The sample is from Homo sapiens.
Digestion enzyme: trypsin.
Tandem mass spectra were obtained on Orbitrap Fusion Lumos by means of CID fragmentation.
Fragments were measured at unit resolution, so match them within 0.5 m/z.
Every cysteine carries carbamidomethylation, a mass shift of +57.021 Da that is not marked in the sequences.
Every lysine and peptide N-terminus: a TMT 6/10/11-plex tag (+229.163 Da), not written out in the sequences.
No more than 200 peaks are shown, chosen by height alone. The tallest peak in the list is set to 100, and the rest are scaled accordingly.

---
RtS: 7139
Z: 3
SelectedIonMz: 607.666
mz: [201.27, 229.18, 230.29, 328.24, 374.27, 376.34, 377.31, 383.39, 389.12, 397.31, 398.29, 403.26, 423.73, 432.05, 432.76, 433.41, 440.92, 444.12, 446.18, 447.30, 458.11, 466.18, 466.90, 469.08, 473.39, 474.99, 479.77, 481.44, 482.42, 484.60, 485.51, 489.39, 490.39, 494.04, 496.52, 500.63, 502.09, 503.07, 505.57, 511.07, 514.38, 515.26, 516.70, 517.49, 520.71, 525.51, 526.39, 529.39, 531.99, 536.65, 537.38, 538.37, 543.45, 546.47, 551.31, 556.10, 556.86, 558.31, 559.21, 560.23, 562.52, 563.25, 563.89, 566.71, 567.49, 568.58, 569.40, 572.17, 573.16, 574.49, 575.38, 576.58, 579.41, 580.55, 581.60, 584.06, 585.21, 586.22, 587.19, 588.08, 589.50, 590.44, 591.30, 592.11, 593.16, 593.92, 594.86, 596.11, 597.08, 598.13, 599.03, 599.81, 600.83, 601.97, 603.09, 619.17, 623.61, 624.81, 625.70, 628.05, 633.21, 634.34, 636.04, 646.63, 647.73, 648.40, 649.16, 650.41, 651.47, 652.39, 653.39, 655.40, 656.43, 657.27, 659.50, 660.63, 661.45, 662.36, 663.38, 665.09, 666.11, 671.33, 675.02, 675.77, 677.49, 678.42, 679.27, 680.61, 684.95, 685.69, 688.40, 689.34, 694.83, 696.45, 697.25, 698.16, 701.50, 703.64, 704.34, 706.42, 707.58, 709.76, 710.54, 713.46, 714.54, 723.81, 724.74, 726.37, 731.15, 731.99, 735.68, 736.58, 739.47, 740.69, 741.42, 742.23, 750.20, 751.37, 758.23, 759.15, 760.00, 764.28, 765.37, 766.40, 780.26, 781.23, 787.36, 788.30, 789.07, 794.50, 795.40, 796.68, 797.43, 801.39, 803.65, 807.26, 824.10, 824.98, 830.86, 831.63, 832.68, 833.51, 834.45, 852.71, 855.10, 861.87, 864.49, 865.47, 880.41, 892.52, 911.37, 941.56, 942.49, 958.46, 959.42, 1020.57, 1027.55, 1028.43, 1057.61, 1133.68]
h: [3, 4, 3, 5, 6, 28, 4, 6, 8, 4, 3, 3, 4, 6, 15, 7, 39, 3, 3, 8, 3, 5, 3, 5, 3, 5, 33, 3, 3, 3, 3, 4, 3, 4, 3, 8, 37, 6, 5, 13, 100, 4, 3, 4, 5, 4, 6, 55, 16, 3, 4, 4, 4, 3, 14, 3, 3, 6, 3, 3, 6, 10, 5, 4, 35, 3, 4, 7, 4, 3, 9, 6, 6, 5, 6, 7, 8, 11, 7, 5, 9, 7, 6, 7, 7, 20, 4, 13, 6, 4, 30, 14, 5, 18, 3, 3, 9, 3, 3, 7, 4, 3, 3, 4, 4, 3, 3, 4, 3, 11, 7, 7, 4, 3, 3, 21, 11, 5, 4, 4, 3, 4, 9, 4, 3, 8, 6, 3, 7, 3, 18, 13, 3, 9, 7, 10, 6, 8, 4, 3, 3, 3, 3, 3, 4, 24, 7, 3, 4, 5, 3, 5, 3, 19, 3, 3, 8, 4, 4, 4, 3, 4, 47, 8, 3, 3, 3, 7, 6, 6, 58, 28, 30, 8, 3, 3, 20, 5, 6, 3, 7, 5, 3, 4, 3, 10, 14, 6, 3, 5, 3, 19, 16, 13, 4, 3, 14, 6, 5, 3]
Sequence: VYAVEASAIWQQAR
Reliability: high, 90%
Modified residues: only the fixed ones | Chemical formula: C80[13C]4H130N21[15N]O23 | Explained intensity: 12% | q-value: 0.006 | Source protein: Protein arginine N-methyltransferase 6 (PRMT6, Q96LA8) | Location: 108-121 | Measured neutral mass: 1819.976 Da
Peak annotations: 374.27 is y3+, 502.09 is y4+, 503.07 is y4+ 13C, 511.07 is b8++, 563.25 is b3+, 567.49 is b9++, 601.97 is precursor-H2O+++, 660.63 is b10++, 688.40 is y5+, 801.39 is y6+, 824.10 is b13++, 1020.57 is b8+, 1133.68 is b9+